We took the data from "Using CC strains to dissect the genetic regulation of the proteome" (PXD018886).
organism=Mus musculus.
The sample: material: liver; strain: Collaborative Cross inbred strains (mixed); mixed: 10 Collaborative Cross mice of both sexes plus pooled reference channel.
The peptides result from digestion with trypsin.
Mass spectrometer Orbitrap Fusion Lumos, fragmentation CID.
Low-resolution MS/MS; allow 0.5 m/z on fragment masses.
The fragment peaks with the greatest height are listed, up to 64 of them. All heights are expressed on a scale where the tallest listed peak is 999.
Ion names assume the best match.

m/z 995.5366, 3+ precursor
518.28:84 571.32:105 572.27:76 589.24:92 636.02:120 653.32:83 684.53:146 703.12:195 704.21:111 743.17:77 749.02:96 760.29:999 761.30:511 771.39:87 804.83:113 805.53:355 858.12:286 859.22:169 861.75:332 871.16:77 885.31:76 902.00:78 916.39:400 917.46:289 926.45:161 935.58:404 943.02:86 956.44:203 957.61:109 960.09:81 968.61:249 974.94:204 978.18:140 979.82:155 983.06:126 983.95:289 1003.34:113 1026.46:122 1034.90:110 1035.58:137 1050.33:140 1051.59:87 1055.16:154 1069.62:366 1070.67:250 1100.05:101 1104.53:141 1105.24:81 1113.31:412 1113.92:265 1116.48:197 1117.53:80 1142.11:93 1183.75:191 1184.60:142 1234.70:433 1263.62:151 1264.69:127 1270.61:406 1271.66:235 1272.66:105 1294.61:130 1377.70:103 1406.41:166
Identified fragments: 518.28 -> y_4, 589.24 -> y_5 +A, 703.12 -> y_6 +N, 760.29 -> y_7 +G, 916.39 -> y_9 +GV, 1003.34 -> y_10 +S, 1116.48 -> y_11 +L, 1263.62 -> y_12 +M(ox), 858.12 -> y_16++, 571.32 -> b_3 +(tmt)-EVI, 771.39 -> b_5 +LS, 885.31 -> b_7 +GG, 956.44 -> b_8 +A, 1069.62 -> b_9 +I, 1183.75 -> b_10 +N, 1270.61 -> b_11 +S, 804.83 -> b_14++ +PQL, 861.75 -> b_15++ +L, 1113.31 -> b_20++, 743.17 -> y_7-NH3, 1051.59 -> b_9-H2O, 1142.11 -> b_21++ or y_23-H2O++, 704.21 -> y_6 13C, 761.30 -> y_7 13C, 917.46 -> y_9 13C, 957.61 -> b_8 13C, 1070.67 -> b_9 13C, 1117.53 -> y_11 13C, 1184.60 -> b_10 13C, 1264.69 -> y_12 13C, 1271.66 -> b_11 13C
Interpretation: (tmt)-EVILSGGAINSPQLLM(ox)LSGVGNADDLR, probability 99%
Bond coverage: 16 of 26
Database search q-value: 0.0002
From protein: Choline dehydrogenase, mitochondrial (Chdh, Q8BJ64)
Location: 293-319
Organism: Mus musculus
Precursor neutral mass: 2983.588 Da
Order not shown by the fragments: E1-I3, L4-S5, P12-L14, G19-V20, D24-R27